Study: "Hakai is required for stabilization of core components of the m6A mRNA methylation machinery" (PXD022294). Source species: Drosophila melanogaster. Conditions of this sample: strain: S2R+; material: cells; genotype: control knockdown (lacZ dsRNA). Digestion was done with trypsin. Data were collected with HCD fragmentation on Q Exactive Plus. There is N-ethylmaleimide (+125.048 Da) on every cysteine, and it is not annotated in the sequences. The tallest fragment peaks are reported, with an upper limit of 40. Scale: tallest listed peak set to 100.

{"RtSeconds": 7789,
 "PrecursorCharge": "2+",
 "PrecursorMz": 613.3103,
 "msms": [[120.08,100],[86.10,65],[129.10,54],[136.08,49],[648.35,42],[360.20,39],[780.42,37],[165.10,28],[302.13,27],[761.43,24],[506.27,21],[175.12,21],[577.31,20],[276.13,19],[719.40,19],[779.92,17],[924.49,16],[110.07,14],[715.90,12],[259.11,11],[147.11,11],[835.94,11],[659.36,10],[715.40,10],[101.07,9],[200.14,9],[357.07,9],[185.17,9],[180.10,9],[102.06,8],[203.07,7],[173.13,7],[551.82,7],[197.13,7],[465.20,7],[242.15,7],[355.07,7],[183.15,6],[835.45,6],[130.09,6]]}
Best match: SDVYLAAPSFR - fairly high
Modifications: none
Elemental formula: C56H84N14O17
Calculated monoisotopic mass: 1224.6139 Da
Precursor mass error: -6.4 ppm
Source protein: leucine--tRNA ligase (LeuRS-m, Q9VZ82)
Species: Drosophila melanogaster
Observed mass: 1224.606 Da
Order not shown by the fragments: S1-D2, P8-F10
Explained peaks: F immonium 120.08, L/I immonium 86.10, Y immonium 136.08, y6 648.35, b3 302.13, y7 761.43, y4 506.27, y1 175.12, y5 577.31, y8 924.49, b2 203.07, b4 465.20